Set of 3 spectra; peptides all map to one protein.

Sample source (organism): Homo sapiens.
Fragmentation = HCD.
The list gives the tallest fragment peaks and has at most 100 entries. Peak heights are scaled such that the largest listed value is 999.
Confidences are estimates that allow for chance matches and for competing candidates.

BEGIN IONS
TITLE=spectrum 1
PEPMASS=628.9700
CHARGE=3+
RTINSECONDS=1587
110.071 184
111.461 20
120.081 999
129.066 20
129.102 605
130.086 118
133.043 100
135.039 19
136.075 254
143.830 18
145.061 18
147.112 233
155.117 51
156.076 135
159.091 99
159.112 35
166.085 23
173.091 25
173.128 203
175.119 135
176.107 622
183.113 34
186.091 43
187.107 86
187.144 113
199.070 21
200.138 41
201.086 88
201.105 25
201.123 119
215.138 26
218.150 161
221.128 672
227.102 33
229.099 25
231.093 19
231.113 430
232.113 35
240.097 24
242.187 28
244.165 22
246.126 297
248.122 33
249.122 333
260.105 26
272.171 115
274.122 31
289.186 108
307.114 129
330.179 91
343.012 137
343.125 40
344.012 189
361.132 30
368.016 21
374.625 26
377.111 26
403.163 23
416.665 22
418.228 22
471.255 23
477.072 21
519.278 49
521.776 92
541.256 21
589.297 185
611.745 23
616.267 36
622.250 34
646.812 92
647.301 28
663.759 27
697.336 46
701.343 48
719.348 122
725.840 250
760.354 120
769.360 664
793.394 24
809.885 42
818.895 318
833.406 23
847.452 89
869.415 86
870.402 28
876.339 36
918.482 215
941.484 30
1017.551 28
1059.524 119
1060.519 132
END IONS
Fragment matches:
- F immonium, 120.081
- y1-H2O, 129.102
- y1-NH3, 130.086
- C(cam) immonium, 133.043
- int. SG, 145.061
- y1, 147.112
- int. VS-CO, 159.112
- int. AT, 173.091
- int. VS, 187.107
- y2-H2O, 200.138
- int. EA, 201.086
- y4-NH3^2+, 201.105
- y2-NH3, 201.123
- y2, 218.150
- a2, 221.128
- b2-H2O, 231.113
- b2-H2O M+1, 232.113
- b2, 249.122
- int. C[Carbamidomethyl]V, 260.105
- y3, 289.186
- b3-H2O, 330.179
- int. SGTD, 361.132
- int. TDC[Carbamidomethyl], 377.111
- y4, 418.228
- y5, 519.278
- y11^2+, 589.297
- y12^2+, 646.812
- y13^2+, 697.336
- y7-H2O, 701.343
- y7, 719.348
- y14^2+, 725.840
- y15-H2O^2+, 760.354
- y15^2+, 769.360
- y16-H2O^2+, 809.885
- y16^2+, 818.895
- y8, 847.452
- y17^2+, 869.415
- y9, 918.482
- y10, 1017.551
Peptide matches:
1. FTVSGTDC[Carbamidomethyl]VAKEATEAAK 99%

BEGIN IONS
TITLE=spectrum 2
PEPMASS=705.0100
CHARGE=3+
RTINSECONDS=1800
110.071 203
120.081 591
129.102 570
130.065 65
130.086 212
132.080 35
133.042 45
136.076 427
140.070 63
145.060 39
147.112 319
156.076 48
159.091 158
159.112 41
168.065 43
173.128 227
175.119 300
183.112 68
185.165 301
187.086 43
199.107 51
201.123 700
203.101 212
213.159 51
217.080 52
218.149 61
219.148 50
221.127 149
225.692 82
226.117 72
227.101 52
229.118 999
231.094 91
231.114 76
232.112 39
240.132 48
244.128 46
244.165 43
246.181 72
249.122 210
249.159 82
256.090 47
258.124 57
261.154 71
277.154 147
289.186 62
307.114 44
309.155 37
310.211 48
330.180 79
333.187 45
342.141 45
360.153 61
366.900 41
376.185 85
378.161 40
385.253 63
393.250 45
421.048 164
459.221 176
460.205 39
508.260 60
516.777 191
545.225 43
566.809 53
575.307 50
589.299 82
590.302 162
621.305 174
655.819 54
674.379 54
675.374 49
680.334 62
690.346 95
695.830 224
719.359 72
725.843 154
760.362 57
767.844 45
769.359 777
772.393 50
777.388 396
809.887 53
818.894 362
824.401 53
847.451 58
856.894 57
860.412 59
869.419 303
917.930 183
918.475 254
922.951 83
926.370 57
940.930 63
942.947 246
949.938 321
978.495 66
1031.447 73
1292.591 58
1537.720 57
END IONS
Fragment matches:
- F immonium, 120.081
- y1-H2O, 129.102
- y1-NH3, 130.086
- C(cam) immonium, 133.042
- int. SG, 145.060
- y1, 147.112
- a2, 201.123
- int. TE-CO, 203.101
- int. TD, 217.080
- y2, 218.149
- int. FT-CO, 221.127
- int. VSG-H2O, 226.117
- b2, 229.118
- int. TE, 231.094
- int. FT-H2O, 231.114
- int. VSG, 244.128
- int. FT, 249.122
- y3, 289.186
- b3, 376.185
- b4-H2O, 459.221
- y11^2+, 589.299
- y7, 719.359
- y14^2+, 725.843
- y15-H2O^2+, 760.362
- y15^2+, 769.359
- y16-H2O^2+, 809.887
- y16^2+, 818.894
- y8, 847.451
- y17-H2O^2+, 860.412
- y17^2+, 869.419
- y9, 918.475
- y18^2+, 942.947
- y15, 1537.720
Peptide matches:
1. VEFTVSGTDC[Carbamidomethyl]VAKEATEAAK 99%

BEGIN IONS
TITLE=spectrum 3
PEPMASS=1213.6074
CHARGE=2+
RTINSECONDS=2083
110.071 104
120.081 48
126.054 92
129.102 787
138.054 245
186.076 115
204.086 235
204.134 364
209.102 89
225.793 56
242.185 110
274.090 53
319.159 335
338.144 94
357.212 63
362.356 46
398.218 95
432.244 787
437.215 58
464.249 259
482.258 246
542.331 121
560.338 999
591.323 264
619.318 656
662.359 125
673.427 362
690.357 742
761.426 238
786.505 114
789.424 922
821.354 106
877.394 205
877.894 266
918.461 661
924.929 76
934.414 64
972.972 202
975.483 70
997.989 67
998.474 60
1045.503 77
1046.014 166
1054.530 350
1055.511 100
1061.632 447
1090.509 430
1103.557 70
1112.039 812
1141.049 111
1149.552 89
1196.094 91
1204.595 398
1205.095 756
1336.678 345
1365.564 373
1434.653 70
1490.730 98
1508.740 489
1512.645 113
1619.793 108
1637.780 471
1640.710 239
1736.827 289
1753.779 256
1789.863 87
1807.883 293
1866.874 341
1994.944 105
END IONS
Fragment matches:
- H immonium, 110.071
- F immonium, 120.081
- y1-H2O, 129.102
- y2, 204.134
- int. HA, 209.102
- int. LK, 242.185
- y3, 319.159
- int. EHA, 338.144
- int. KLD, 357.212
- y4, 432.244
- int. EHAV, 437.215
- b4-H2O, 464.249
- b4, 482.258
- y5-H2O, 542.331
- y5, 560.338
- a5, 591.323
- b5, 619.318
- a6, 662.359
- y6, 673.427
- b6, 690.357
- a7, 761.426
- y7, 786.505
- b7, 789.424
- b15^2+, 877.394
- b15^2+ M+1, 877.894
- b8, 918.461
- b16-H2O^2+, 924.929
- y17^2+, 972.972
- b9, 975.483
- b17^2+, 997.989
- b18-H2O^2+, 1045.503
- b18-NH3^2+, 1046.014
- b18^2+, 1054.530
- y9, 1061.632
- b10, 1090.509
- b19^2+, 1112.039
- prec-H2O^2+, 1204.595
- prec-NH3^2+, 1205.095
- y11, 1336.678
- b12, 1365.564
- y13-H2O, 1490.730
- y13, 1508.740
- b13, 1512.645
- y14-H2O, 1619.793
- y14, 1637.780
- b14, 1640.710
- y15, 1736.827
- b15, 1753.779
- y16-H2O, 1789.863
- y16, 1807.883
- b16, 1866.874
- b17, 1994.944
Peptide matches:
1. [Gln->pyro-Glu]-QLKEHAVEGDC[Carbamidomethyl]DFQLLKLDGK 99%

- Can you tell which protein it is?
  Alpha-2-HS-glycoprotein (AHSG, P02765).

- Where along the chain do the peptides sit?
  QLKEHAVEGDCDFQLLKLDGK (104-124), VEFTVSGTDCVAKEATEAAK (199-218), FTVSGTDCVAKEATEAAK (201-218).

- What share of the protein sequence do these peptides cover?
  41 of 367 residues covered (11%).